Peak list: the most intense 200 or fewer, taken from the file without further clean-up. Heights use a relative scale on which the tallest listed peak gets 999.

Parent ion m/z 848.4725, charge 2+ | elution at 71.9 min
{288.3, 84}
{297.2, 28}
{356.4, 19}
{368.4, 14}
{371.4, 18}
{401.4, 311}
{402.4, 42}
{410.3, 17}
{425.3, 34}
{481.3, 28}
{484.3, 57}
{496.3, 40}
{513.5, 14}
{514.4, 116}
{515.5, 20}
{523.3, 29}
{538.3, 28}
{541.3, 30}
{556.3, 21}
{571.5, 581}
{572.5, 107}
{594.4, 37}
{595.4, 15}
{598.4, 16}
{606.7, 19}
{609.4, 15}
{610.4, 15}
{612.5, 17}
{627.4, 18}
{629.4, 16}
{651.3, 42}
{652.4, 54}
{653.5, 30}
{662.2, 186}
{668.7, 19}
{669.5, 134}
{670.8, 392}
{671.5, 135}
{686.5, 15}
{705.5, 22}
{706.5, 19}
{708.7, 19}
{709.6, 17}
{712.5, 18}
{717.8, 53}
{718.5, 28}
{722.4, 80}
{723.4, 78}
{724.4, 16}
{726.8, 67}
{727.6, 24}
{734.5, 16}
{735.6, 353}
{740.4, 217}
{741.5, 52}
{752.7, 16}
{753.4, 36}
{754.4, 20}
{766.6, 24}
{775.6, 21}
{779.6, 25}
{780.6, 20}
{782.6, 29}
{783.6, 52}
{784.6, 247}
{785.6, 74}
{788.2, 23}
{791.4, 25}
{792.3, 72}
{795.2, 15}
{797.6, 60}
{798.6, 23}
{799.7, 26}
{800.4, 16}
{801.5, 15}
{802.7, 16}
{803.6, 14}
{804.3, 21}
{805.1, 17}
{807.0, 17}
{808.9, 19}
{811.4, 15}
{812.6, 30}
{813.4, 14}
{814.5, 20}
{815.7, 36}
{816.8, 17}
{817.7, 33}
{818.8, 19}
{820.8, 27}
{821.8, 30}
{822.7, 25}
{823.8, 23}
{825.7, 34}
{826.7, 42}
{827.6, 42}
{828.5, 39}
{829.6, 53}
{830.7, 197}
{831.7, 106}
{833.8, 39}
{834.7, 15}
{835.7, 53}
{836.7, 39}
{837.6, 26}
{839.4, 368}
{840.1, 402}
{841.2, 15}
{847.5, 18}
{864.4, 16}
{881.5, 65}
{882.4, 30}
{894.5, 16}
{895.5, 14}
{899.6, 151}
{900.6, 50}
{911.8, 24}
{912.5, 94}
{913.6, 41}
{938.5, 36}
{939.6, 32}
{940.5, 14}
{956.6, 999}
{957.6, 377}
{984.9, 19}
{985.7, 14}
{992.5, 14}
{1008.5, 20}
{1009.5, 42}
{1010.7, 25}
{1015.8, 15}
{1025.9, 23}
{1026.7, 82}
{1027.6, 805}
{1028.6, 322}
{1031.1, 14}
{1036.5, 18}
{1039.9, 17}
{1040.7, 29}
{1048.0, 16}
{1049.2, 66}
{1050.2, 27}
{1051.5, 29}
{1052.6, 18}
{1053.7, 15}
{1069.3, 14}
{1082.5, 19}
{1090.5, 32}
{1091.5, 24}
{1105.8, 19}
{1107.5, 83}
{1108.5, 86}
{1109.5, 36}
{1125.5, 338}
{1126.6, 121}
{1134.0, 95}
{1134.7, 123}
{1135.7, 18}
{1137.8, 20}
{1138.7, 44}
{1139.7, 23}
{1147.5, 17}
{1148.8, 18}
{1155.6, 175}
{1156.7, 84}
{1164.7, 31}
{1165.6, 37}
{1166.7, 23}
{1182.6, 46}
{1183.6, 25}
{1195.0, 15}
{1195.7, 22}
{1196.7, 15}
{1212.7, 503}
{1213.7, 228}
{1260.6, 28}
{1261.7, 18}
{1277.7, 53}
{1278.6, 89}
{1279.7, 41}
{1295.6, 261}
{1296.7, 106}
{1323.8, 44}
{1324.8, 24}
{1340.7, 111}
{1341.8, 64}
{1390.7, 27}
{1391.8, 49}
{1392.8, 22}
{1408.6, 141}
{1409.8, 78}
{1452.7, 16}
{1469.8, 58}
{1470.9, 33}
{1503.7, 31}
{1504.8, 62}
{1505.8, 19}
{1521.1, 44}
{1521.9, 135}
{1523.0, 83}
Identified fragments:
- y2 +LR, 288.3
- y3 +L, 401.4
- y4 +L, 514.4
- y5 +G, 571.5
- y7 +NV, 784.6
- y8 +D, 899.6
- y9 +G, 956.6
- y10 +A, 1027.6
- y11 +Q, 1155.6
- y12 +G, 1212.7
- y13 +Q, 1340.7
- y14 +E, 1469.8
- y14++, 735.6
- b4, 484.3
- b5 +G, 541.3
- b6 +Q, 669.5
- b7 +A, 740.4
- b8 +G, 797.6
- b9 +D, 912.5
- b10 +N, 1026.7
- b11 +V, 1125.5
- b12 +G, 1182.6
- b13 +L, 1295.6
- b14 +L, 1408.6
- b15 +L, 1521.9
- y11-H2O, 1137.8
- y11-NH3, 1138.7
- y12-NH3, 1195.7
- b5-H2O, 523.3
- b6-H2O, 651.3
- b7-H2O, 722.4
- b10-H2O, 1008.5
- b11-H2O, 1107.5
- b11-NH3, 1108.5
- b12-H2O, 1164.7
- b12-NH3, 1165.6
- b13-H2O, 1277.7
- b13-NH3, 1278.6
- b14-H2O, 1390.7
- b14-NH3, 1391.8
- b15-NH3, 1504.8
- y13++ or y6, 670.8
- p-H2O++, 839.4
- y3 M+1, 402.4
- y4 M+1, 515.5
- y5 M+1, 572.5
- b7 M+1, 741.5
- y7 M+1, 785.6
- b8 M+1, 798.6
- y8 M+1, 900.6
- b9 M+1, 913.6
- y9 M+1, 957.6
- y10 M+1, 1028.6
- b11-NH3 M+1, 1109.5
- b11 M+1, 1126.6
- y11-NH3 M+1, 1139.7
- y11 M+1, 1156.7
- b12-NH3 M+1, 1166.7
- b12 M+1, 1183.6
- y12-NH3 M+1, 1196.7
- y12 M+1, 1213.7
- b13-NH3 M+1, 1279.7
- b13 M+1, 1296.7
- y13 M+1, 1341.8
- b14-NH3 M+1, 1392.8
- b14 M+1, 1409.8
- y14 M+1, 1470.9
- b15-NH3 M+1, 1505.8
- b15 M+1, 1523.0
Leading candidate: ILEQGQAGDNVGLLLR
Probability: 99%
Monoisotopic mass: 1694.9315 Da | Error: -0.6 ppm | Intensity explained: 69% | Cleavages seen: 14 of 15 | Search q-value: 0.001 | Protein match: Elongation factor Tu (tuf, P50062) | Protein's organism: Borreliella burgdorferi

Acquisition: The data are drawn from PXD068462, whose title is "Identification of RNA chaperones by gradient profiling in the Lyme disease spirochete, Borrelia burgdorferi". Material from Borreliella burgdorferi was analysed. Cell lysate separated on 10-40% glycerol gradient into 20 fractions; filter-aided SDS/urea digestion with trypsin, C18 desalting; nanoAcquity BEH C18 nanoLC, LTQ Orbitrap Velos, top-10 data-dependent CID, label-free. Sample details: run type: fraction series; strain: B31-5A4; material: cell lysate; medium: BSK-II medium; extract: glycerol gradient 10-40% fraction; fraction: fraction 1. Proteolytic enzyme: trypsin. Note that the data were acquired on LTQ Orbitrap Velos with CID fragmentation. Fragment tolerance: 0.5 m/z.